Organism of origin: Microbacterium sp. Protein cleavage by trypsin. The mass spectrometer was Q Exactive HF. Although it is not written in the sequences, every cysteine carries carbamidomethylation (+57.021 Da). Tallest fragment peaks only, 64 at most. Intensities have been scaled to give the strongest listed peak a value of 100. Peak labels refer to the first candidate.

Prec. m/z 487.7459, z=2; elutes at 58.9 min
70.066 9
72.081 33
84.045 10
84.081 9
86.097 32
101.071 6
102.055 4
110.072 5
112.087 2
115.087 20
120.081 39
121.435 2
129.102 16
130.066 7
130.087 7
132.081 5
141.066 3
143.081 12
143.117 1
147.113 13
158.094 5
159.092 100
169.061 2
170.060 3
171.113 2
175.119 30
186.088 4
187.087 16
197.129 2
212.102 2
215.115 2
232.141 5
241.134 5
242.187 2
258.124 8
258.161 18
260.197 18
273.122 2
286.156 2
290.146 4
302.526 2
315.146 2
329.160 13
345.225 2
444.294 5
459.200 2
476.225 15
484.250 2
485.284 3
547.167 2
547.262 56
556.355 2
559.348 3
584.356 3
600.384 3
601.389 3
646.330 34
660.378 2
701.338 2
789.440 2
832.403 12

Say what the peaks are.
175.119 y1 +R; 290.146 y2 +D; 476.225 y3 +W; 547.262 y4 +A; 646.330 y5 +V; 832.403 y6 +W; 143.081 b2 +AA; 329.160 b3 +W; 158.094 y1-NH3; 273.122 y2-NH3; 459.200 y3-NH3; 115.087 a2; 143.117 int(VA-CO); 171.113 int(VA); 258.124 int(AW); 258.161 int(WV-CO); 286.156 int(WV); 72.081 Imm-V; 112.087 Imm-R-NH3; 159.092 Imm-W

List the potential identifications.
AAWVAWDR
Confidence: 0.99
Likely interfering peptide: SRIQVFQGVVIGR (3+, m/z 486.96): 232.141 y2; 345.225 y3; 444.294 y4; 485.284 b4; 600.384 y6